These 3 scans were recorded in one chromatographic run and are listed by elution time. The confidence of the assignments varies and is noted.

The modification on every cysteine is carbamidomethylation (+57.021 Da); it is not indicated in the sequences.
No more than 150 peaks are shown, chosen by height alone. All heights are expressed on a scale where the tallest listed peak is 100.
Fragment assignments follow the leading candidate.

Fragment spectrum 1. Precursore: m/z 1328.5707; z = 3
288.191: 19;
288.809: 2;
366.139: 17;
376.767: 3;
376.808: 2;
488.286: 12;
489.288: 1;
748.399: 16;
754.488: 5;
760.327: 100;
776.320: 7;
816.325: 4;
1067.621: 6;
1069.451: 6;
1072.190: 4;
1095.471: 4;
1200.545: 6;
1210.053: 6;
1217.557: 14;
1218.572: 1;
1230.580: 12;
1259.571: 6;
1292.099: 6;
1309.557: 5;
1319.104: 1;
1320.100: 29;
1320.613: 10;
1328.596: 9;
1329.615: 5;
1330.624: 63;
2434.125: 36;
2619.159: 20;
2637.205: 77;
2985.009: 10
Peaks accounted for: no ion series assigned
Matches: none found

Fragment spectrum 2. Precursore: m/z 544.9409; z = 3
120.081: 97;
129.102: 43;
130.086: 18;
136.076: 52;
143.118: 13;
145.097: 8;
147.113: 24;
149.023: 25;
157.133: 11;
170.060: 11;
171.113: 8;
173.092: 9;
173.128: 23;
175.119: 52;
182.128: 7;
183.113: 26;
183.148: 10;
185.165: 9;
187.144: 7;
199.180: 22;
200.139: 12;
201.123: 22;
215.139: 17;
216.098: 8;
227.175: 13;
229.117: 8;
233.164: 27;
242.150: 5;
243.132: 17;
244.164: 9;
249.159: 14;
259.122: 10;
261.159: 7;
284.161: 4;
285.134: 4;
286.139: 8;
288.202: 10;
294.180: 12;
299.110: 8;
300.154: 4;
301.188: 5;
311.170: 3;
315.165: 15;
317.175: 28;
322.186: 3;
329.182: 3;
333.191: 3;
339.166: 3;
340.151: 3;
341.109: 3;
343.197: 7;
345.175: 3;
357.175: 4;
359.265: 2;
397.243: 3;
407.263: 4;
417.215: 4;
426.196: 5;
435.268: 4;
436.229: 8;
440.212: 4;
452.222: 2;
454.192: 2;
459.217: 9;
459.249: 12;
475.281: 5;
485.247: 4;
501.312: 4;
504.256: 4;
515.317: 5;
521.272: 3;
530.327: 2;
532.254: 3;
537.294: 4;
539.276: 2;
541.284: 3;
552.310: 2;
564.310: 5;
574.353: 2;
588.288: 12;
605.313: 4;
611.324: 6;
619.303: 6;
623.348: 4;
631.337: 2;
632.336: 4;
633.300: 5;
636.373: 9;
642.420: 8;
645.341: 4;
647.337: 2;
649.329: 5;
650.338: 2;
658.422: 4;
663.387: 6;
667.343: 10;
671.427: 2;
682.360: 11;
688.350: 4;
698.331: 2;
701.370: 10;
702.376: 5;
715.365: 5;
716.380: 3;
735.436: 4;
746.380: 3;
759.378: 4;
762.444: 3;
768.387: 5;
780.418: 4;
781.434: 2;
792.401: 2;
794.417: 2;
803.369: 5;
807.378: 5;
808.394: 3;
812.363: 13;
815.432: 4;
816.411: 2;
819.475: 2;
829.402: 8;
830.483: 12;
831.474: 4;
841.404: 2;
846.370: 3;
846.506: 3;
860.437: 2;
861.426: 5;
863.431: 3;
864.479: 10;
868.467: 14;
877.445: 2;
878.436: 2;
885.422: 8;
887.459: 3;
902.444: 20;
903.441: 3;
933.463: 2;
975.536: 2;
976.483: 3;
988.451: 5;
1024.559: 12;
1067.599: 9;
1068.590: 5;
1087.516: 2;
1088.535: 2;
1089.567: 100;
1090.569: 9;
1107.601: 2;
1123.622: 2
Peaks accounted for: no ion series assigned
Matches: unassigned

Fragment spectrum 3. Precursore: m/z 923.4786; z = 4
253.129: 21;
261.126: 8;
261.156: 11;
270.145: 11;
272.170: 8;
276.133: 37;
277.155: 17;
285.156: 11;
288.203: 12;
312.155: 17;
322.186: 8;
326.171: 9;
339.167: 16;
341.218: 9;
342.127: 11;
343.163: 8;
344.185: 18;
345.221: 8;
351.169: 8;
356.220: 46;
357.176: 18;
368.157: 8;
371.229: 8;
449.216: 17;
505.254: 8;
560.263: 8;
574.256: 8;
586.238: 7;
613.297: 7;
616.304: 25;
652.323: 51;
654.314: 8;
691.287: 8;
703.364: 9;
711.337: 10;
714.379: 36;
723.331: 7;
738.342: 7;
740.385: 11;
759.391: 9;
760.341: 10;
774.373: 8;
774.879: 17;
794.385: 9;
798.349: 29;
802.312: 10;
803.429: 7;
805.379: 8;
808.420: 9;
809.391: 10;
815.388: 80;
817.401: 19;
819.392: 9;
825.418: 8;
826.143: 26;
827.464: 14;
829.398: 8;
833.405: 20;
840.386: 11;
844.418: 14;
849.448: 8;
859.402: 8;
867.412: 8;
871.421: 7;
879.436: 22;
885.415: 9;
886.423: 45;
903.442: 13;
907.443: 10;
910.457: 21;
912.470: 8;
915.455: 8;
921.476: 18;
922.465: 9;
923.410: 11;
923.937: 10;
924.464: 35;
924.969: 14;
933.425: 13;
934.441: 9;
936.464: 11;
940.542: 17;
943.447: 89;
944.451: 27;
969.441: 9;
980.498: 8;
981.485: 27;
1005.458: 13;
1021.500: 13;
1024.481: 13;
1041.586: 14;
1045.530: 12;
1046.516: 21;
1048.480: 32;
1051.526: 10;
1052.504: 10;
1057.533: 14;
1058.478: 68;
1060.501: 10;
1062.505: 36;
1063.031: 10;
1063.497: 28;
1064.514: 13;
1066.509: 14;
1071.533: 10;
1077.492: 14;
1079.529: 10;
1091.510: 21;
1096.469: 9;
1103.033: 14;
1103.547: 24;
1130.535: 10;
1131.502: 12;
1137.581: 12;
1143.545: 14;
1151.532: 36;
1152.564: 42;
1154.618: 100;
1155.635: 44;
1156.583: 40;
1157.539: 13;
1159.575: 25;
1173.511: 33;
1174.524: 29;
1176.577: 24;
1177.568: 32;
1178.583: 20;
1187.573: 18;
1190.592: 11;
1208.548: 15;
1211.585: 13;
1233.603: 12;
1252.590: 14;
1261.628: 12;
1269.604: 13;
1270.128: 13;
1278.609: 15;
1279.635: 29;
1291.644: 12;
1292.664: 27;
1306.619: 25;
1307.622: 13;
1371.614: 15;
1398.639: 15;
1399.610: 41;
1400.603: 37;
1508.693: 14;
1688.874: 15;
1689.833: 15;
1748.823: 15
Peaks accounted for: no ion series assigned
Matches: none found

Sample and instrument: Species sampled: Schistosoma mansoni. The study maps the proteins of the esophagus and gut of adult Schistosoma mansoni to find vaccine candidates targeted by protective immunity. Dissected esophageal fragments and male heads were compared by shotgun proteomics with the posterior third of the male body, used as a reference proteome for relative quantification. The sample: material: male posterior third (back end); time: adult, 45 days after mouse infection; sex: male. The proteins were cleaved with trypsin.